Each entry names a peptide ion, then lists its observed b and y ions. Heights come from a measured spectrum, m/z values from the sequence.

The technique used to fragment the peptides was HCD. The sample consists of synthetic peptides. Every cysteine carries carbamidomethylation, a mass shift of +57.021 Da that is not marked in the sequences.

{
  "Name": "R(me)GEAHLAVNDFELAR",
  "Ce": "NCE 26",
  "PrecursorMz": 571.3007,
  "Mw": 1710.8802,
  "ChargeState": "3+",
  "masses": [175.1190,246.1561,283.1457,339.6877,357.1881,359.2401,375.2063,424.7405,428.2252,481.7620,488.2827,539.2755,565.2841,574.3090,612.8096,635.3511,677.3309,678.3682,733.8730,749.4053,750.3781,848.4737,864.4210,963.4894,1034.5265,1147.6106],
  "heights": [3,2,54,57,4,4,100,31,6,11,6,19,55,4,4,16,8,8,3,5,15,2,49,35,34,5],
  "annotation": ["y1","y2","b5++","b6++","b3","y3","b7++","b8++","b4","b9++","y4","b10++","b5","y10++","b11++","y5","b12++","b6","b13++","b7","y6","b8","y7","y8","y9","y10"]
}

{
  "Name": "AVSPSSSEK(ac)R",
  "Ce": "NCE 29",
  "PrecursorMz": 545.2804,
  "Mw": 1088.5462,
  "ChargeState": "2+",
  "masses": [171.1128,175.1190,258.1448,345.2245,368.1852,416.7116,460.2276,474.2671,561.2991,648.3311,735.3632,745.3363,832.4159,919.4479],
  "heights": [25,2,14,5,2,100,71,2,9,14,19,1,41,30],
  "annotation": ["b2","y1","b3","y2","y6++","y7++","y8++","y3","y4","y5","y6","b8","y7","y8"]
}

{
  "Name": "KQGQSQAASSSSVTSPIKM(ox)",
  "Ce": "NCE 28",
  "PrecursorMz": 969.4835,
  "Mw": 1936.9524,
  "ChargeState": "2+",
  "masses": [166.0532,257.1608,294.1482,314.1823,407.2323,442.2408,504.2850,529.2729,591.3171,605.8029,657.3315,674.3286,692.3647,728.3686,748.8667,766.3710,791.4332,799.4057,822.9130,878.4652,886.4377,886.9605,905.4360,965.4972,973.4697,1052.5293,1060.5018,1139.5613,1210.5984,1246.6022,1281.6355,1347.6499,1434.6819],
  "heights": [10,15,99,5,6,12,100,9,35,5,21,7,33,23,4,8,7,30,10,10,13,20,26,12,12,13,8,21,19,17,17,13,25],
  "annotation": ["y1","b2","y2","b3","y3","b4","y4","b5","y5","y12++","b6","b14++","y6","b7","y15++","b16++","y7","b8","b17++","y8","b9","b18++","y18++","y9","b10","y10","b11","y11","y12","b13","y13","b14","b15"]
}

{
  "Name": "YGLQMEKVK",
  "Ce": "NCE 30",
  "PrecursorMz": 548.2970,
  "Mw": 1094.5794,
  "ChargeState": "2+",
  "masses": [147.1128,221.0921,246.1812,334.1761,374.2762,381.7126,438.2546,462.2347,466.7653,503.3188,593.2752,634.3593,722.3178,762.4178,850.4128,875.5019,932.5234,949.4811],
  "heights": [42,62,19,21,20,11,45,19,72,26,5,100,8,98,7,34,78,27],
  "annotation": ["y1","b2","y2","b3","y3","y6++","y7++","b4","y8++","y4","b5","y5","b6","y6","b7","y7","y8","b8"]
}

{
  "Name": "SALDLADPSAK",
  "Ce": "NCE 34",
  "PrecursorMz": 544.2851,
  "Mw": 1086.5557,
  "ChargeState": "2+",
  "masses": [147.1128,159.0764,218.1499,272.1605,305.1819,351.1951,387.1874,402.2347,517.2617,588.2988,701.3828,816.4098,929.4938],
  "heights": [9,36,9,9,6,3,14,100,16,29,30,51,15],
  "annotation": ["y1","b2","y2","b3","y3","y7++","b4","y4","y5","y6","y7","y8","y9"]
}

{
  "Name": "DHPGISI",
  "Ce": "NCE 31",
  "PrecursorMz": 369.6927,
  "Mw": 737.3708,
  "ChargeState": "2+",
  "masses": [110.0706,132.1019,219.1339,253.0931,350.1459,407.1674,520.2514,607.2834],
  "heights": [9,45,27,100,4,34,18,9],
  "annotation": ["immonium H","y1","y2","b2","b3","b4","b5","b6"]
}